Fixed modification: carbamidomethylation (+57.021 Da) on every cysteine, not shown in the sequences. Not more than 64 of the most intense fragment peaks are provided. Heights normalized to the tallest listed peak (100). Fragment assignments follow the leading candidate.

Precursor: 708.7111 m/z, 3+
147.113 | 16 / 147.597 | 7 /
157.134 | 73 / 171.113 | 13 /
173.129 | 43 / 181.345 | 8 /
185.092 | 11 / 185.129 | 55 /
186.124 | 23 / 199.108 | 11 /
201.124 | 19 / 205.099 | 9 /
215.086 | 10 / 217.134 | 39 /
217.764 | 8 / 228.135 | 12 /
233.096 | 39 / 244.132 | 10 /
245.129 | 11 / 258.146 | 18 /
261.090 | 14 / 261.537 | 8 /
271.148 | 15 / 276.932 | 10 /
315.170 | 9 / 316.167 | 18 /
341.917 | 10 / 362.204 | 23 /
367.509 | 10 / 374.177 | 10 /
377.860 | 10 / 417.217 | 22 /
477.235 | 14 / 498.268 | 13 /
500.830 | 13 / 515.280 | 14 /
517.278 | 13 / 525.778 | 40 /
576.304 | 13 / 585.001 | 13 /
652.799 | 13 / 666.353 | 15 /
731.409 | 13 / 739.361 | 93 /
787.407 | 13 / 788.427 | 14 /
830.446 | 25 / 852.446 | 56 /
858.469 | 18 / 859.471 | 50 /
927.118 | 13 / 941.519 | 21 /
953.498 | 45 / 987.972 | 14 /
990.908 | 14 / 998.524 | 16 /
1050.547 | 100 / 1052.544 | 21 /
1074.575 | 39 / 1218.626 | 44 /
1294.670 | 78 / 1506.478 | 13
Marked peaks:
147.11,y1 +K
362.20,y3 +SQ
477.24,y4 +D
576.30,y5 +V
739.36,y6 +Y
852.45,y7 +I
953.50,y8 +T
1050.55,y9 +P
525.78,y9++
1294.67,y11 +PF
185.13,b2 +AL
316.17,b3 +M
417.22,b4 +T
830.45,b8
1074.58,b10 +PF
258.15,y2-NH3
157.13,a2
171.11,internal-PT-CO
173.13,internal-TV-CO
186.12,internal-GK
199.11,internal-PT
201.12,internal-TV
205.10,internal-MT-CO
215.09,internal-MT-H2O
217.13,internal-PF-CO
233.10,internal-MT
245.13,internal-PF
315.17,internal-GKE
Best match: ALMTVGKEPFPTIYVDSQK
Estimated confidence: near certain, 99%
Modified residues: none | Monoisotopic mass: 2123.0973 Da | Precursor mass error: +6.7 ppm | Explained intensity: 66% | Cleavages seen: 12 of 18 | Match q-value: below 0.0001 | Order not fixed by the main ion series: A1-L2, V5-E8, P9-F10, S17-Q18

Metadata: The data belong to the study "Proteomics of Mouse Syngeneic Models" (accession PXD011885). Source species: Mus musculus. Experimental condition: strain: EL4; tumor type: T cell lymphoma; extract: membrane-enriched fraction. Proteins were proteolysed with trypsin. Fragmentation: HCD; instrument: Q Exactive.